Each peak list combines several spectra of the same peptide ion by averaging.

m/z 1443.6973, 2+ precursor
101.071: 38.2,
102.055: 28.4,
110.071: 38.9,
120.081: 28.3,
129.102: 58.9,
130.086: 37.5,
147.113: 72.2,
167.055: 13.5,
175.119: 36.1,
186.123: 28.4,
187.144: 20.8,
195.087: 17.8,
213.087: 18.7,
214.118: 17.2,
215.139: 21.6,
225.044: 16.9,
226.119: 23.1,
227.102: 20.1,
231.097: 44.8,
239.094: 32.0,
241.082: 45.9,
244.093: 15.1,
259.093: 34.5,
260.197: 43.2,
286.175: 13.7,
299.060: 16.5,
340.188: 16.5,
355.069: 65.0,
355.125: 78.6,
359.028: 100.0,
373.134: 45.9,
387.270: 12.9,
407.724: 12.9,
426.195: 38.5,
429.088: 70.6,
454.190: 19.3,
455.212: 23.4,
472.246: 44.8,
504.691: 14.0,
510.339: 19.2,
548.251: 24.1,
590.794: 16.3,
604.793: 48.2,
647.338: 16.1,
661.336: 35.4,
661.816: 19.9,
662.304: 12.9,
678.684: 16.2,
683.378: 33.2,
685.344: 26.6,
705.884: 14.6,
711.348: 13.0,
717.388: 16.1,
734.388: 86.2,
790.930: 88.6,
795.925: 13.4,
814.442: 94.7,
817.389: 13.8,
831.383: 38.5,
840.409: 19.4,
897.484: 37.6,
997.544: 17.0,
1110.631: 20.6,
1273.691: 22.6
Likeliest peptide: C[Carbamidomethyl]GIATTAC[Carbamidomethyl]EENVIGHYITDRDHIIK, 90%
Modifications: carbamidomethylation on C1 and carbamidomethylation on C8 | Theoretical neutral mass: 2885.3800 Da | Intensity explained: 34% | Order taken from the database: C1-E10, N11-V12, G14-H15, T18-D21, H22-I23
Matched peaks:
101.071: 38.2 (none),
102.055: 28.4 (imm E),
110.071: 38.9 (imm H),
120.081: 28.3 (none),
129.102: 58.9 (y1-H2O),
130.086: 37.5 (y1-NH3),
147.113: 72.2 (y1),
167.055: 13.5 (none),
175.119: 36.1 (none),
186.123: 28.4 (none),
187.144: 20.8 (none),
195.087: 17.8 (none),
213.087: 18.7 (none),
214.118: 17.2 (none),
215.139: 21.6 (none),
225.044: 16.9 (none),
226.119: 23.1 (none),
227.102: 20.1 (none),
231.097: 44.8 (none),
239.094: 32.0 (none),
241.082: 45.9 (none),
244.093: 15.1 (none),
259.093: 34.5 (none),
260.197: 43.2 (y2),
286.175: 13.7 (int. IAT),
299.060: 16.5 (none),
340.188: 16.5 (none),
355.069: 65.0 (none),
355.125: 78.6 (int. EEN-H2O),
359.028: 100.0 (none),
373.134: 45.9 (int. EEN),
387.270: 12.9 (none),
407.724: 12.9 (none),
426.195: 38.5 (none),
429.088: 70.6 (none),
454.190: 19.3 (none),
455.212: 23.4 (none),
472.246: 44.8 (none),
504.691: 14.0 (none),
510.339: 19.2 (y4),
548.251: 24.1 (none),
590.794: 16.3 (none),
604.793: 48.2 (none),
647.338: 16.1 (none),
661.336: 35.4 (none),
661.816: 19.9 (none),
662.304: 12.9 (none),
678.684: 16.2 (none),
683.378: 33.2 (none),
685.344: 26.6 (none),
705.884: 14.6 (none),
711.348: 13.0 (none),
717.388: 16.1 (none),
734.388: 86.2 (y12^2),
790.930: 88.6 (y13^2),
795.925: 13.4 (none),
814.442: 94.7 (none),
817.389: 13.8 (none),
831.383: 38.5 (none),
840.409: 19.4 (none),
897.484: 37.6 (y15^2),
997.544: 17.0 (y8),
1110.631: 20.6 (y9),
1273.691: 22.6 (y10)

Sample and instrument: The origin of the sample is Escherichia coli. Dissociation method: HCD.